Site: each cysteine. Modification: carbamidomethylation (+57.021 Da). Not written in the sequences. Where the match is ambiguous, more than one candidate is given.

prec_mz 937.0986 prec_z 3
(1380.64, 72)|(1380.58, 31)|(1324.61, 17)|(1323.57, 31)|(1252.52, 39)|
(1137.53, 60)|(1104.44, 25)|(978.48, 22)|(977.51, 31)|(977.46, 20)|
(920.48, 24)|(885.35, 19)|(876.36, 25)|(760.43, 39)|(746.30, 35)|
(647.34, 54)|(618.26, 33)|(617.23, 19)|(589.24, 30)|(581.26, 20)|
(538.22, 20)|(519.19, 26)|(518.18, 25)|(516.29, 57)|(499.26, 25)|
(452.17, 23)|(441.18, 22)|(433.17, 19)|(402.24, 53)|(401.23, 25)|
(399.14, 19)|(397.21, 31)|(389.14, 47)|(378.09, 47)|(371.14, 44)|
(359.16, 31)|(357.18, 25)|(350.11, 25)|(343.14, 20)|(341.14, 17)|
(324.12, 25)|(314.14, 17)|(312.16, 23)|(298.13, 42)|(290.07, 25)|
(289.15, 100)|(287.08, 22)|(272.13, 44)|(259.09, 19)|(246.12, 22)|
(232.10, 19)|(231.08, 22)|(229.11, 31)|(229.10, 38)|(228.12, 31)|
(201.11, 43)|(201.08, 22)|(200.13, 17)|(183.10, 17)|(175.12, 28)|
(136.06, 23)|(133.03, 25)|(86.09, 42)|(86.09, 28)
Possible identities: {"VECVEETGAEVLIGADCGCLMNIGGR": 0.90}
Elemental formula: C113H189N33O42S4
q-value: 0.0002
Protein: Lactate utilization protein A (lutA, O07020)
Location: 193-218
Species: Bacillus subtilis
Fragment ions: imm(L/I) 86.09; y1 175.12; b2 229.11; y3-NH3 272.13; int. ETGA 359.16; b3-H2O 371.14; int. CGC 378.09; b3 389.14; y4 402.24; y5-NH3 499.26; y5 516.29; y11-NH3++ 618.26; b6 746.30; y7 760.43; y9 977.46; b10 1104.44; y11 1252.52; y12 1323.57; y13 1380.58

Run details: Source species: Bacillus subtilis. Conditions of this sample: extract: phosphopeptide enrichment. The digesting enzyme was trypsin. Recorded on TripleTOF 5600.